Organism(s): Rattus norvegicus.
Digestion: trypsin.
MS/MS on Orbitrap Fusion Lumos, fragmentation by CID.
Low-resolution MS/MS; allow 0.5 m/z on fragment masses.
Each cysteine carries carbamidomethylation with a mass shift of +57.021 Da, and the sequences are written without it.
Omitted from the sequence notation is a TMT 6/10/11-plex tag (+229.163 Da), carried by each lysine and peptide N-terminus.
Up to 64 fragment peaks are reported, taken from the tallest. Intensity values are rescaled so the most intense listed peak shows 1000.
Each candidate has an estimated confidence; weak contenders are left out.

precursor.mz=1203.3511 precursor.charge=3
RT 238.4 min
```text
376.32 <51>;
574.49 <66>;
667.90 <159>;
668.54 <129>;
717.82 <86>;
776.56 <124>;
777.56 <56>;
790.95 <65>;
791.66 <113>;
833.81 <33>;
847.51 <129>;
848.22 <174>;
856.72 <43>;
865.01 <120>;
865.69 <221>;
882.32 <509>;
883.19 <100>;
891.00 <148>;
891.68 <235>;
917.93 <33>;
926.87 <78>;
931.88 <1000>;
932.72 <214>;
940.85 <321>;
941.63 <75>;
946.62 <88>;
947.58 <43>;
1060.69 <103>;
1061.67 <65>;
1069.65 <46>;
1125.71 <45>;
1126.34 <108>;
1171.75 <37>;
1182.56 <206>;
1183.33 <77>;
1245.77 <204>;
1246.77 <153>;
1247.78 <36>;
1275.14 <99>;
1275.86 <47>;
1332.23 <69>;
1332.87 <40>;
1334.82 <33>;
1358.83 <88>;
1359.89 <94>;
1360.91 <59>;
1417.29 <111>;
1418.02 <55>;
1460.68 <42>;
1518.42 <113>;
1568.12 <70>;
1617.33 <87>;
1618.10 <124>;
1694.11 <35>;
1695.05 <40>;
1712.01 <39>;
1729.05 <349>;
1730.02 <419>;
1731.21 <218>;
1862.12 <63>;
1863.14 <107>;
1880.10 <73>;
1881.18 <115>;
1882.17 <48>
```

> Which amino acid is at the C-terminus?
Lysine, written K.

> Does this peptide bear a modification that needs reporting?
No modifications to list.

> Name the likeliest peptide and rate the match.
GLYGIKEDVFLSVPCILGQNGISDVVK - high

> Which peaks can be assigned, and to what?
376.32: y(1), 574.49: y(3), 776.56: y(5), 946.62: y(7), 1060.69: y(8), 1245.77: y(10), 1358.83: y(11), 1729.05: y(14), 865.01: y(14)²⁺, 1334.82: b(8), 667.90: b(8)²⁺, 717.82: b(9)²⁺, 790.95: b(10)²⁺, 1694.11: b(11), 847.51: b(11)²⁺, 891.00: b(12)²⁺, 1880.10: b(13), 940.85: b(13)²⁺, 1125.71: b(16)²⁺, 1182.56: b(17)²⁺, 1275.14: b(19)²⁺, 1417.29: b(22)²⁺, 1460.68: b(23)²⁺, 1617.33: b(26)²⁺, 1171.75: y(9)-NH3, 1712.01: y(14)-NH3, 882.32: b(12)-H2O²⁺, 1862.12: b(13)-H2O, 1863.14: b(13)-NH3, 931.88: b(13)-H2O²⁺, 777.56: y(5) iso1, 947.58: y(7) iso1, 1061.67: y(8) iso1, 1246.77: y(10) iso1, 1695.05: b(11) iso1, 1730.02: y(14) iso1

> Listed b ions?
b8, b9, b10, b11, b12, b13, b16, b17, b19, b22, b23 and b26.

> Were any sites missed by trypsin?
Missed cleavage count: 1; located after K6.

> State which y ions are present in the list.
y1, y3, y5, y7, y8, y10, y11 and y14.

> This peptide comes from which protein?
L-lactate dehydrogenase A chain (Ldha, P04642), residues 279 to 305 (not unique: other genes encoding it, 1).